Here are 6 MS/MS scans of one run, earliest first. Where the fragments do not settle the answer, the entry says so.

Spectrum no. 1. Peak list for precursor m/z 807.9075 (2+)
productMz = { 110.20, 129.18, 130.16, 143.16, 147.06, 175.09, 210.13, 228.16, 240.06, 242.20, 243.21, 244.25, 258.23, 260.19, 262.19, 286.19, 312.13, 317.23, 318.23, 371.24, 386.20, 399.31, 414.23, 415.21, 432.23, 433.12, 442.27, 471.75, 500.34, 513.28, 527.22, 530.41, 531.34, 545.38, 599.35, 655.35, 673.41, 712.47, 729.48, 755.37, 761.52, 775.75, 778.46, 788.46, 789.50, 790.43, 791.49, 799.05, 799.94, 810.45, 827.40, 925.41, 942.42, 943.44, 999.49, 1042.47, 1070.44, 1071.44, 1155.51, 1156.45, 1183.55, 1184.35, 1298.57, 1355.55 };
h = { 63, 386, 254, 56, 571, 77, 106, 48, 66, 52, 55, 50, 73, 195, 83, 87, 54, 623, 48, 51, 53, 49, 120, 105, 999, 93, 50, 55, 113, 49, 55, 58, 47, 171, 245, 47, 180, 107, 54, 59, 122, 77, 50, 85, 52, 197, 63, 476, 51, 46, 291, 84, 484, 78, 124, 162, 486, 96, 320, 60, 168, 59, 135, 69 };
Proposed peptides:
1) RANGAEIDDGAIN[+0.9840]GIK (0.99)
What each peak is:
129.18 a_1
147.06 y_1
210.13 b_2-H2O
228.16 b_2
242.20 y_2-H2O
243.21 y_2-NH3
260.19 y_2
317.23 y_3
371.24 a_4
399.31 b_4
414.23 y_4-H2O
432.23 y_4
433.12 y_4 isotope
442.27 a_5
471.75 b_9 2+
545.38 y_5
599.35 b_6 or y_6-NH3
655.35 y_7-H2O
673.41 y_7
712.47 b_7
788.46 y_8
789.50 y_8 isotope
799.05 precursor-H2O 2+
810.45 b_8-NH3
827.40 b_8
925.41 b_9-NH3
942.42 b_9
943.44 b_9 isotope
999.49 b_10
1042.47 a_11
1070.44 b_11
1071.44 b_11 isotope
1183.55 b_12
1184.35 b_12 isotope
1298.57 b_13
1355.55 b_14

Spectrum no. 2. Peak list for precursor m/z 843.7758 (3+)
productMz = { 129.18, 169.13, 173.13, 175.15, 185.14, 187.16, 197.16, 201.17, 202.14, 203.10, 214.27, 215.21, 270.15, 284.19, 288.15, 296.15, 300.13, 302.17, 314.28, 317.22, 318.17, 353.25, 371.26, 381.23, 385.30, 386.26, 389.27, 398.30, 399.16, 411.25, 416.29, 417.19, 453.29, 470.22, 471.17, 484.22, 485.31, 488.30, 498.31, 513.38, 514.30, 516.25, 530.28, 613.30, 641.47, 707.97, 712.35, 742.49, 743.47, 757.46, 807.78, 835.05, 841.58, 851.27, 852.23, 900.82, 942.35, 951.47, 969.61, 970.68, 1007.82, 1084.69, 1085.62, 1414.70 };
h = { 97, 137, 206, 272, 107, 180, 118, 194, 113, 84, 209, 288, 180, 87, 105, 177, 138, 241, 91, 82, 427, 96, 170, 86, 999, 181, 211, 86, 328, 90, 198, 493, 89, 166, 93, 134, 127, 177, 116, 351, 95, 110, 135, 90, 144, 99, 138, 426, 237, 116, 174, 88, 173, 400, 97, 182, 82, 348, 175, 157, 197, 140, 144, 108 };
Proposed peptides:
1) VNSDVLTVSTVN[+0.9840]SQDQVTQKPLR (0.55)
2) VNSDVLTVSTVNSQ[+0.9840]DQVTQKPLR (0.35)
3) VNSDVLTVSTVNSQDQ[+0.9840]VTQKPLR (0.10)
What each peak is (first sequence):
175.15 y_1
197.16 b_2-NH3
214.27 b_2
284.19 b_3-NH3
288.15 y_2
385.30 y_3
386.26 y_3 isotope
398.30 b_4-H2O
399.16 b_4-NH3
416.29 b_4
498.31 b_5-NH3
513.38 y_4
514.30 y_4 isotope
641.47 y_5
707.97 y_12 2+
712.35 b_7-NH3
742.49 y_6
743.47 y_6 isotope
757.46 y_13 2+
841.58 y_7
851.27 y_15 2+
951.47 y_17 2+
969.61 y_8
1084.69 y_9
1414.70 y_12

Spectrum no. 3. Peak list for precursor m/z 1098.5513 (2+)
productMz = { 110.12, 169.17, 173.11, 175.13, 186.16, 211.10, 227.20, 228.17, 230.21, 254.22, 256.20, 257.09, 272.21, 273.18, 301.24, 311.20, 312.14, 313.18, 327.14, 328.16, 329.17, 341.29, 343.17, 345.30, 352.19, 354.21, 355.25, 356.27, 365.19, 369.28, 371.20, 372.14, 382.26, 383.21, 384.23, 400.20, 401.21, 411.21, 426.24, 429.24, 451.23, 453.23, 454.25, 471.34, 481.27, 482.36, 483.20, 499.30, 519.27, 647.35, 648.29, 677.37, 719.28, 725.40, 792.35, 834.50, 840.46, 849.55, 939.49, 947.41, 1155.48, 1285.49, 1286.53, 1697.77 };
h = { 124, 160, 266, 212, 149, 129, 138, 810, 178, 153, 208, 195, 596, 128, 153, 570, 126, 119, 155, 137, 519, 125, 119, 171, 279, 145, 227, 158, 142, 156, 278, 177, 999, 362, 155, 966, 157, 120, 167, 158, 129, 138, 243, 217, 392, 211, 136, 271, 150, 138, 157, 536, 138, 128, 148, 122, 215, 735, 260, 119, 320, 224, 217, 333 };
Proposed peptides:
1) VQTAVPGTSTVSQ[+0.9840]FDNAFGIR (0.95)
What each peak is:
175.13 y_1
211.10 b_2-NH3
228.17 b_2
301.24 a_3
311.20 b_3-H2O
327.14 y_3-H2O
329.17 b_3
345.30 y_3
382.26 b_4-H2O
383.21 b_4-H2O isotope
400.20 b_4
401.21 b_4 isotope
471.34 a_5
481.27 b_5-H2O
499.30 b_5
677.37 y_6
792.35 y_7
849.55 y_16 2+
939.49 y_8
1155.48 y_10
1697.77 y_16

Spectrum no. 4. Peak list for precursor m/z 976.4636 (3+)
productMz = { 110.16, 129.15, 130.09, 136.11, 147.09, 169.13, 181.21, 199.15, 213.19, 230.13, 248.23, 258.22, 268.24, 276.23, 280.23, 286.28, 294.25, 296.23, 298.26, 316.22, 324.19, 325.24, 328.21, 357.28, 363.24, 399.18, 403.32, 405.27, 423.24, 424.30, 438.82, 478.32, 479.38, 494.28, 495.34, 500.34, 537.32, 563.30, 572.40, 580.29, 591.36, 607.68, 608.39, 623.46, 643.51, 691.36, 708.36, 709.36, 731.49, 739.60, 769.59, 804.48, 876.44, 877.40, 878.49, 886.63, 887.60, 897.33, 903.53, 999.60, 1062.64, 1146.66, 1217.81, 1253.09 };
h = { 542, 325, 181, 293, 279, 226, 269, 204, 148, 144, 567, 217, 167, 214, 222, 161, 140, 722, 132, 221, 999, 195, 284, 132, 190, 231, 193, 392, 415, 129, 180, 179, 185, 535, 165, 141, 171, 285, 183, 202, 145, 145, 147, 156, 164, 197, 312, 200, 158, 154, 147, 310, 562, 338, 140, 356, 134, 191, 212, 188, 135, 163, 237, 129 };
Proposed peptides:
1) HWVAPW[+31.9898]YSESDYEVDKVIQSLDTK (0.40)
What each peak is:
110.16 Imm-H
129.15 y_1-H2O
136.11 Imm-Y
147.09 y_1
230.13 y_2-H2O
248.23 y_2
296.23 a_2 or b_5 2+
324.19 b_2
363.24 y_3
405.27 b_6 2+ or b_3-H2O
423.24 b_3
424.30 b_3 isotope
494.28 b_4
495.34 b_4 isotope
563.30 y_5
591.36 b_5
623.46 y_11 2+
691.36 y_6
769.59 y_13 2+
804.48 y_7
903.53 y_8
1062.64 b_17 2+
1146.66 y_10
1217.81 y_20 2+ or b_20-H2O 2+
1253.09 y_21 2+

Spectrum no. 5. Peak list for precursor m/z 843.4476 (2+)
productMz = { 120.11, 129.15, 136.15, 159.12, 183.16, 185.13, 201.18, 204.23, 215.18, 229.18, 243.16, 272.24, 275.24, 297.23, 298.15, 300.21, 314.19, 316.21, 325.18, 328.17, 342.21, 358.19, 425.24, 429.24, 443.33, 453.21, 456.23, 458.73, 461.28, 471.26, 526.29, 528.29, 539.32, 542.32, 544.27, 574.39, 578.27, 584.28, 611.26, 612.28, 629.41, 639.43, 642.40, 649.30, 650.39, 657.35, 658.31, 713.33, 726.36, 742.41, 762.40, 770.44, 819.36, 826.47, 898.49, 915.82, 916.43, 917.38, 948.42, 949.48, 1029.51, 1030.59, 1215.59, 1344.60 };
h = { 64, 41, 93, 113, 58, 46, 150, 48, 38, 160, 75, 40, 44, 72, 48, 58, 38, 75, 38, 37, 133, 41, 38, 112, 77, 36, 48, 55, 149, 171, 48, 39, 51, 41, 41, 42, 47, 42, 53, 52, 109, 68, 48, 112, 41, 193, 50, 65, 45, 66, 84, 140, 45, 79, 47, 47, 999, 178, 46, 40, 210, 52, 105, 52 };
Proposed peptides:
1) N[+0.9840]LIEWLPGSTIWAGK (0.98)
What each peak is:
129.15 y_1-H2O
159.12 Imm-W
201.18 a_2
204.23 y_2
229.18 b_2
275.24 y_3
314.19 a_3
325.18 b_3-NH3
342.21 b_3
453.21 b_4-H2O
458.73 y_9 2+
461.28 y_4
471.26 b_4
574.39 y_5
629.41 a_5
639.43 b_5-H2O
657.35 b_5
742.41 a_6
762.40 y_7
770.44 b_6
819.36 y_8
898.49 y_9-H2O
916.43 y_9
917.38 y_9 isotope
1029.51 y_10
1030.59 y_10 isotope
1215.59 y_11

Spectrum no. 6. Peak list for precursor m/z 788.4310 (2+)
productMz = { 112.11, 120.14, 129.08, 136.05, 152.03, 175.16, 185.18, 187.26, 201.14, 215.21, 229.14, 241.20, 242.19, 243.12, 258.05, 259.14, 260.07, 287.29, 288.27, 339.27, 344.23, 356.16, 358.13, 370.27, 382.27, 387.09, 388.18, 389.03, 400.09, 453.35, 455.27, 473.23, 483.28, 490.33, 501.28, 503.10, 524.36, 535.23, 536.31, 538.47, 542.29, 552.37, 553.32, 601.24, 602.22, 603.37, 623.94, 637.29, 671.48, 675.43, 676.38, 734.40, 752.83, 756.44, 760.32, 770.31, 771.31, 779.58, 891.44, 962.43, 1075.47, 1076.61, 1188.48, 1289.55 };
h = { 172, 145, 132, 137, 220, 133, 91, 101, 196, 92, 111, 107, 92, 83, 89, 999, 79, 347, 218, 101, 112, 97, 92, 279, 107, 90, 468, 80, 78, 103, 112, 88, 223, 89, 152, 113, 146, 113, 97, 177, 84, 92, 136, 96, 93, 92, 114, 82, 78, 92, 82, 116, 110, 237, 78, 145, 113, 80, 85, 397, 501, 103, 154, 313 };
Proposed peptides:
1) [+26.0157]-FITIINNMLSDIR (0.85)
What each peak is:
120.14 Imm-F
175.16 y_1
259.14 a_2
287.29 b_2
370.27 b_3-H2O
388.18 b_3
389.03 b_3 isotope
473.23 a_4 or y_4-NH3
483.28 b_4-H2O
490.33 y_4
501.28 b_4
538.47 y_9 2+
734.40 y_6
779.58 precursor-H2O 2+
962.43 y_8
1075.47 y_9
1076.61 y_9 isotope
1188.48 y_10
1289.55 y_11

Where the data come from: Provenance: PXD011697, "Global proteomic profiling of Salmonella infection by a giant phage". Origin (species): Salmonella phage SPN3US. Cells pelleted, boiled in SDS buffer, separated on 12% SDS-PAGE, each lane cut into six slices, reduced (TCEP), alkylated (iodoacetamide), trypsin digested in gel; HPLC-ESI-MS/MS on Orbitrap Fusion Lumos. Sample details: material: cells; medium: M9CA medium with glucose. Proteolysis was carried out with trypsin. Instrument of acquisition: Orbitrap Fusion Lumos. Expect fragment mass errors of up to 0.5 m/z.